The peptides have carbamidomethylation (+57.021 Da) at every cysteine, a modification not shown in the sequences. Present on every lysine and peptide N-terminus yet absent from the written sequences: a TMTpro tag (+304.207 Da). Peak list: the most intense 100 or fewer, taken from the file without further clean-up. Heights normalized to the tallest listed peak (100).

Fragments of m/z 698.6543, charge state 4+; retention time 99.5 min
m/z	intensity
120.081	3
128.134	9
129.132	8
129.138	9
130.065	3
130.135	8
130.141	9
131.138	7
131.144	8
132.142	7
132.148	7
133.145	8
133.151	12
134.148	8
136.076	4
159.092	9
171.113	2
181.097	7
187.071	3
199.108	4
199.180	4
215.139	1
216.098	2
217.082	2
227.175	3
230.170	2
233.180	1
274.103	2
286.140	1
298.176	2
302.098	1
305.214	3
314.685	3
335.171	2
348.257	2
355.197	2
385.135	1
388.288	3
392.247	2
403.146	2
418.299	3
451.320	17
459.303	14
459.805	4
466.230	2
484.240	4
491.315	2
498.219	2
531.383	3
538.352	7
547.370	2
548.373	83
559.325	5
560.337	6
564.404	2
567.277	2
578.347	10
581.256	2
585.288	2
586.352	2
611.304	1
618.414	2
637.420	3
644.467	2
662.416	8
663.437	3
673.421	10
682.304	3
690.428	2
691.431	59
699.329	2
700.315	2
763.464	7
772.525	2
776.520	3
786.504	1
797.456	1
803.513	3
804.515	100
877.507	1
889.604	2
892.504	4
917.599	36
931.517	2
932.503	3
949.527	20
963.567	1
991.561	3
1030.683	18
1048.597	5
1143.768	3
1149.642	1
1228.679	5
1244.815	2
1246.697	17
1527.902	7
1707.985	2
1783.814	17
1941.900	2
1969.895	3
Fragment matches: 128.134 reporter; 129.132 reporter; 129.138 reporter; 130.135 reporter; 130.141 reporter; 131.138 reporter; 131.144 reporter; 132.142 reporter; 132.148 reporter; 133.145 reporter; 133.151 reporter; 134.148 reporter; 171.113 int(PT-CO); 181.097 int(PT-H2O); 187.071 int(GE); 199.108 int(PT); 199.180 int(LI-CO); 215.139 int(LT); 216.098 int(TN); 217.082 int(TD); 227.175 int(LI); 274.103 int(TDG); 286.140 int(VGE); 298.176 int(PTV); 302.098 int(DGE); 305.214 cleaved tag; 355.197 int(PTVG); 392.247 b1+; 403.146 int(TDGE); 451.320 y1+; 484.240 int(PTVGE); 491.315 b2+; 548.373 y2+; 560.337 b3-H2O+; 578.347 b3+; 585.288 int(PTVGET); 662.416 y3+; 663.437 a4+; 673.421 b4-H2O+; 691.431 b4+; 763.464 y4+; 776.520 a5+; 786.504 b5-H2O+; 804.515 b5+; 889.604 a6+; 892.504 y5+; 917.599 b6+; 931.517 y6-H2O+; 932.503 y6-NH3+; 949.527 y6+; 1030.683 b7+; 1048.597 y7+; 1143.768 b8+; 1149.642 y8+; 1228.679 y9-H2O+; 1244.815 b9+; 1246.697 y9+; 1527.902 b12-H2O+
Candidate: SVSLIILLTDGEPTVGETNPK - secure
Modifications: only the fixed ones
Formula: C112[13C]14H213N25[15N]4O40
Calculated monoisotopic mass: 2790.5876 Da
Backbone bonds with an ion: 18 of 20
Source protein: Inter alpha-trypsin inhibitor, heavy chain 4 (Itih4, F7EYF5)
Position in protein: 376-396
Taxon: Rattus norvegicus

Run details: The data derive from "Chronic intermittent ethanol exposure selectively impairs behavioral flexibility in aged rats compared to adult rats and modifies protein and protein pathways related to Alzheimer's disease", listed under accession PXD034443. Sample origin: Rattus norvegicus. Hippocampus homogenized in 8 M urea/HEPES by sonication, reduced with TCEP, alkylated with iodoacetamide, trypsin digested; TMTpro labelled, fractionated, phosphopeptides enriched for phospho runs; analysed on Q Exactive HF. Sample details: material: hippocampus; time: aged (70 weeks old at start); tmt mix: ethanol gavage and water gavage rats; fraction: 10. Enzyme: trypsin. For these measurements the instrument was Q Exactive HF.